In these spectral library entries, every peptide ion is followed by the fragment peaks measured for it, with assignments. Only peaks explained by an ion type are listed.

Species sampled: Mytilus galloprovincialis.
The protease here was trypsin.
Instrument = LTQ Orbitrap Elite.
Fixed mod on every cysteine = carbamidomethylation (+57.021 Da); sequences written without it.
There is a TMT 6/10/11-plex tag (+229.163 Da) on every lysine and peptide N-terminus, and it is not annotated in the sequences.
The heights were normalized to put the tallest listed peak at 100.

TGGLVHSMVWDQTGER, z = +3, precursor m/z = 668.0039
110.071, 100 <imm(H)> / 158.092, 6 <y1-NH3> / 175.119, 19 <y1> / 225.098, 7 <internal-HS> /
230.170, 33 <whole tag> / 530.348, 49 <a4> / 558.343, 81 <b4> / 590.288, 23 <y5> /
629.417, 24 <a5> / 657.412, 74 <b5> / 705.315, 13 <y6> / 794.469, 15 <b6> /
863.492, 10 <b7-H2O> / 881.501, 14 <b7> / 891.395, 23 <y7> / 990.463, 13 <y8> /
1121.500, 11 <y9> / 1208.533, 20 <y10>
Reliability: secure